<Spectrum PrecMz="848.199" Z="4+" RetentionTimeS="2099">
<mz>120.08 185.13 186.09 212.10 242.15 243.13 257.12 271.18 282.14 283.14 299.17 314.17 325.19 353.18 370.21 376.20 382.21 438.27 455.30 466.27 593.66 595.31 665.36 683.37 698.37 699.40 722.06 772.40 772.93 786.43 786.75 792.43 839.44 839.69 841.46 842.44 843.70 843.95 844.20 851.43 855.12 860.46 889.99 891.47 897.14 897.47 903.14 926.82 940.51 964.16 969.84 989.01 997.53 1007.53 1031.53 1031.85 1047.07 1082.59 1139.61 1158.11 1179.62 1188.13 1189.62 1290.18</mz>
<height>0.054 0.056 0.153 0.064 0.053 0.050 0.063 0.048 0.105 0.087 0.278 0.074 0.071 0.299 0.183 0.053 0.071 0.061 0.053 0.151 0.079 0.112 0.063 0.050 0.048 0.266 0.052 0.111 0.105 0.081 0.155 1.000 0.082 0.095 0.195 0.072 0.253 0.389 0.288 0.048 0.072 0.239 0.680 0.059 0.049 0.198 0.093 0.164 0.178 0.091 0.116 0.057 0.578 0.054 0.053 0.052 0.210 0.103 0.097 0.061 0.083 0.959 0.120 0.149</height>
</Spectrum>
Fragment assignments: [(699.40, "y13^2"), (772.93, "y14^2"), (841.46, "y15^2"), (889.99, "y16^2"), (593.66, "y16^3"), (940.51, "y17^2"), (997.53, "y18^2"), (665.36, "y18^3"), (1047.07, "y19^2"), (698.37, "y19^3"), (1082.59, "y20^2"), (722.06, "y20^3"), (1139.61, "y21^2"), (1188.13, "y22^2"), (792.43, "y22^3"), (1290.18, "y24^2"), (860.46, "y24^3"), (903.14, "y25^3"), (926.82, "y26^3"), (969.84, "y27^3"), (1007.53, "y28^3"), (186.09, "b2"), (299.17, "b3"), (370.21, "b4"), (683.37, "b7"), (989.01, "y18-17^2"), (1179.62, "y22-17^2"), (282.14, "b3-17"), (353.18, "b4-17"), (466.27, "b5-17"), (595.31, "b6-17"), (851.43, "b9-17"), (271.18, "a3"), (843.70, "p-18^4"), (843.95, "p-17^4"), (185.13, "internal IA"), (212.10, "internal PN"), (242.15, "internal GIA"), (243.13, "internal LE"), (257.12, "internal AQG"), (283.14, "internal PNA"), (314.17, "internal ALE"), (382.21, "internal PNAV"), (120.08, "Imm-F"), (844.20, "p-17^4 13C")]
Interpretation: QGIALEAQGFPNAVNTPHFPSVILRPGQSSTR
Probability correct: 99%
Intensity explained: 84%; Bond coverage: 17 of 31; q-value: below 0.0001; Protein match: Aldose 1-epimerase (Amuc_1309, B2URP8); Residues: 281-312

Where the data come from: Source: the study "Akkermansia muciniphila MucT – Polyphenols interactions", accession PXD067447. Sample species: Akkermansia muciniphila ATCC BAA-835. Experimental condition: strain: MucT (ATCC BAA-835); material: cells; medium: basal medium; treatment: vehicle control; time: 21 h. Proteolytic enzyme: trypsin. Tandem mass spectra were obtained on Orbitrap Exploris 480 by means of HCD fragmentation.